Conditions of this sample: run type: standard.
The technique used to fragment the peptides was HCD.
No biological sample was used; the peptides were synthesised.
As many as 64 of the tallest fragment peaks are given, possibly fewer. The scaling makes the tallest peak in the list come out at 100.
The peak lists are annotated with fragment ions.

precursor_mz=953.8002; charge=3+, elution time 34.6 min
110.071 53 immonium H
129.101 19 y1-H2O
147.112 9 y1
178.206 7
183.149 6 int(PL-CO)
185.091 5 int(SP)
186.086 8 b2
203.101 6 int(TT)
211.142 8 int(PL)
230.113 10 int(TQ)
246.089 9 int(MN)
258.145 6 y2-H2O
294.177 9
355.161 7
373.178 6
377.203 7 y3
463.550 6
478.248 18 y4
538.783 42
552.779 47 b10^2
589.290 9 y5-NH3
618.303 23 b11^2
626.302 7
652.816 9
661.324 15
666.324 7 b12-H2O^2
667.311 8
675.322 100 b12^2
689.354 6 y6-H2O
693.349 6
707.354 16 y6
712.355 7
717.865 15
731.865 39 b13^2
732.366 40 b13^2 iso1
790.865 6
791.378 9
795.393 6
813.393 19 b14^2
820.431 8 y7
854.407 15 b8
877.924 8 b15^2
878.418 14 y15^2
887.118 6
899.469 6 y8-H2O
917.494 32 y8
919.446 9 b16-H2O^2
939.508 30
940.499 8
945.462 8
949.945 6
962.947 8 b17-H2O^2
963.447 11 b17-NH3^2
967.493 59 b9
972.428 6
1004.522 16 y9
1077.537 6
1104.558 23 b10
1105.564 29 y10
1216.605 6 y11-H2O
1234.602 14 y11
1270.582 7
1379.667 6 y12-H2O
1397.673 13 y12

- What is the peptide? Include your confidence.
  1) ANTEPRANLHMNLYETSPLTQTTEK	99%

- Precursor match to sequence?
  The calculated m/z equals 953.8029; accordingly, the error equals -2.8 ppm.

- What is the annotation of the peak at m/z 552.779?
  The peak at m/z 552.779 is b10^2: the first 10 residues (ANTEPRANLH), charge 2+.

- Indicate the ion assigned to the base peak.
  The ion at m/z 675.322 is b12^2, corresponding to the first 12 residues (ANTEPRANLHMN), charge 2+.